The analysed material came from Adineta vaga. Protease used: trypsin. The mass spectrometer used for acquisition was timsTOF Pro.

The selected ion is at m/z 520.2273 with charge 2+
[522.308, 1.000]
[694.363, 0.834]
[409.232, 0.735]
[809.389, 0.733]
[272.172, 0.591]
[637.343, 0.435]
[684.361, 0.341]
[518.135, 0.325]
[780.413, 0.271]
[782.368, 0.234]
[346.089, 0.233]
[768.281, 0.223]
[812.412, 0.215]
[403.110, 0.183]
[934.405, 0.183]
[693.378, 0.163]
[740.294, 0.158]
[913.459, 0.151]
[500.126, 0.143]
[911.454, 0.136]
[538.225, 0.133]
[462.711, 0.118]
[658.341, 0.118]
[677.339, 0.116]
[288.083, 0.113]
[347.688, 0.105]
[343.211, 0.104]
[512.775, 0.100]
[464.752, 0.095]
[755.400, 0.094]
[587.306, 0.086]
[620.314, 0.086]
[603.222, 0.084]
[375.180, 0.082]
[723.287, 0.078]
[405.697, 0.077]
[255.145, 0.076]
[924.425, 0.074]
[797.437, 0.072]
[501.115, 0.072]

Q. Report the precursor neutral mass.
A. By the relation M = (m/z − 1.00728) × 2, M is 1038.440 Da.

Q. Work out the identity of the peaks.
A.
272.172: y2 +PR
409.232: y3 +H
522.308: y4 +I
637.343: y5 +N(+0.98)
694.363: y6 +G
347.688: y6++
809.389: y7 +D
924.425: y8 +D
462.711: y8++
346.089: b3 +DDD
403.110: b4 +G
518.135: b5 +N(+0.98)
768.281: b7 +IH
255.145: y2-NH3
620.314: y5-NH3
677.339: y6-NH3
500.126: b5-H2O
501.115: b5-NH3
288.083: internal-DDG

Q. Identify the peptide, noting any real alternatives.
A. DDDGN(+0.98)IHPR - 99%